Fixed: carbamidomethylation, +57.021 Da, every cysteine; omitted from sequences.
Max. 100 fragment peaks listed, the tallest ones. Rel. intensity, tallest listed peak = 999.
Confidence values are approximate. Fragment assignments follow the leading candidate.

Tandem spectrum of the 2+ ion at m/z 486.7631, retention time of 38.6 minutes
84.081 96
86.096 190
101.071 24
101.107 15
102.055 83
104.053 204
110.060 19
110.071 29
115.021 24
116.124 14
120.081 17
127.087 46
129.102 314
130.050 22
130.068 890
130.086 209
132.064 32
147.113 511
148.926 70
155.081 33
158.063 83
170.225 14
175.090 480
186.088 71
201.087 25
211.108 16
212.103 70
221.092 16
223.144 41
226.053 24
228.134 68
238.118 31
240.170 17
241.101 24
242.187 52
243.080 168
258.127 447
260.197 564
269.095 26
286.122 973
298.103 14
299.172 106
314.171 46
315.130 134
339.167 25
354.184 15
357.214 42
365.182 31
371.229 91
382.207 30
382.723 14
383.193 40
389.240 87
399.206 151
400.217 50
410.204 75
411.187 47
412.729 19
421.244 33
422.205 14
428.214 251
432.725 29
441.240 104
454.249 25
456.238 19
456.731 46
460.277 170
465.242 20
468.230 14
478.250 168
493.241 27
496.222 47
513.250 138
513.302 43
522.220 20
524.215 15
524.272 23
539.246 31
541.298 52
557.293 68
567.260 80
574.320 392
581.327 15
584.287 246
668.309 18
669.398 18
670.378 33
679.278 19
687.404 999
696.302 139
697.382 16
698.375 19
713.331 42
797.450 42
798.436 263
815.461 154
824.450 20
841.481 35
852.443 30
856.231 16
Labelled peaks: y6 (687.40) | b2 (286.12) | a1 (130.07) | y2 (260.20) | y1 (147.11) | a2 (258.13) | y5 (574.32) | y1-H2O (129.10) | y7-NH3 (798.44) | int(LNAE) (428.21) | b5 (584.29) | y1-NH3 (130.09) | immonium M (104.05) | immonium L/I (86.10) | y4 (460.28) | parent-NH3^2 (478.25) | y7 (815.46) | b3 (399.21) | b6-NH3 (696.30) | b4 (513.25) | int(NAE) (315.13) | int(LNA) (299.17) | immonium K-NH3 (84.08) | y3-H2O (371.23) | y3 (389.24) | b1 (158.06) | immonium E (102.06) | b5-NH3 (567.26) | int(NA) (186.09) | y5-NH3 (557.29) | int(LN) (228.13) | y2-H2O (242.19) | b4-NH3 (496.22) | int(AEL) (314.17) | b6 (713.33) | y7-H2O (797.45) | y6-NH3 (670.38) | b2-NH3 (269.10) | int(AE) (201.09) | immonium Q (101.07) | y6-H2O (669.40) | immonium K (101.11)
Suggested sequence: [Delta:H(2)C(2)]-MQLNAELK
Assignment confidence: 85%
Runners-up: none
Cleavages seen: 7 of 7

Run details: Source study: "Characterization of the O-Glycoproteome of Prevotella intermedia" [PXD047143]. Sample source (organism): Prevotella intermedia ATCC 25611 = DSM 20706. The sample: strain: ATCC 25611. Proteolysis was carried out with trypsin. Instrument: Orbitrap Fusion Lumos.